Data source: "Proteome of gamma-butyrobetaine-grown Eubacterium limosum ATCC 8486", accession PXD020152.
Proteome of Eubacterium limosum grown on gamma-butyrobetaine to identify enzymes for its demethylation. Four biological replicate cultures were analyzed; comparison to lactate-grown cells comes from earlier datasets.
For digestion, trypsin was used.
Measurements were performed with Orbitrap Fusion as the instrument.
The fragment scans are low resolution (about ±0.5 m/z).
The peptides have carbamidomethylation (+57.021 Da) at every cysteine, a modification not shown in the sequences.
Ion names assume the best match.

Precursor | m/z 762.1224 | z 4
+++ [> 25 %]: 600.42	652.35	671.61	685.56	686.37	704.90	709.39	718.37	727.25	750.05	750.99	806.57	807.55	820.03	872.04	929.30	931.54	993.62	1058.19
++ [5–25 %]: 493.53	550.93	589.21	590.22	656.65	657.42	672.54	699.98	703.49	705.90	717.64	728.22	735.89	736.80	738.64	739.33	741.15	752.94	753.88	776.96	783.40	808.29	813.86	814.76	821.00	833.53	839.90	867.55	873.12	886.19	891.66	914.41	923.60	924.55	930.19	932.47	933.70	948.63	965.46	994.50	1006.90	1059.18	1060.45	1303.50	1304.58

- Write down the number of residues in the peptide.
  Residues: 26.

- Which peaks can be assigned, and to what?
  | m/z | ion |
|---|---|
| 914.41 | y7 |
| 550.93 | y9^2+ |
| 600.42 | y10^2+ |
| 685.56 | y12^2+ |
| 750.05 | y13^2+ |
| 806.57 | y14^2+ |
| 872.04 | y15^2+ |
| 993.62 | y17^2+ |
| 1058.19 | y18^2+ |
| 776.96 | y20^3+ |
| 820.03 | y21^3+ |
| 929.30 | y24^3+ |
| 589.21 | b5 |
| 718.37 | b6 |
| 931.54 | b8 |
| 1060.45 | b9 |
| 1303.50 | b11 |
| 867.55 | b15^2+ |
| 932.47 | b8 M+1 |
| 1304.58 | b11 M+1 |

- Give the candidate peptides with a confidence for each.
  FINDVENVENEMLEGIVDAHPDYVKR
Conf.: near certain, 99%

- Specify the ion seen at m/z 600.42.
  The ion y10^2+ accounts for m/z 600.42: the last 10 residues (VDAHPDYVKR), charge 2+.